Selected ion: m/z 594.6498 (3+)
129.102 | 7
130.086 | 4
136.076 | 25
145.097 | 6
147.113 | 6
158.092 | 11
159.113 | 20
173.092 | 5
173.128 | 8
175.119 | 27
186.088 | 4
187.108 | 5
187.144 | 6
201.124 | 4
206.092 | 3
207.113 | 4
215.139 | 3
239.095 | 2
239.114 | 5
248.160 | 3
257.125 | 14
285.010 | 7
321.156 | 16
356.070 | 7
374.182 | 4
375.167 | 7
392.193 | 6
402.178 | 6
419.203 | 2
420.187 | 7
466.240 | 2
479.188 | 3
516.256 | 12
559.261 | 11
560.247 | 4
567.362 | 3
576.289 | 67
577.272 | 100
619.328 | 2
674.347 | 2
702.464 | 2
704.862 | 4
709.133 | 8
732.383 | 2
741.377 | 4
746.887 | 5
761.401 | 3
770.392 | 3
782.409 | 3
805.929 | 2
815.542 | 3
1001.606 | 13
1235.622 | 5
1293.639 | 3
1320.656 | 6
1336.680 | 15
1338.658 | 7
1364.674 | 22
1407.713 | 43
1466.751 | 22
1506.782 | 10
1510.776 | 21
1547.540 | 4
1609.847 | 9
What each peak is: no assignments
Candidates, best first: unidentified

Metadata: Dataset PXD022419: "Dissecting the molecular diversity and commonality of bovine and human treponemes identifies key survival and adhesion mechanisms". Experimental condition: organism: Treponema phagedenis; material: cell pellet. Digested with trypsin. Mass spectrometer: Q Exactive.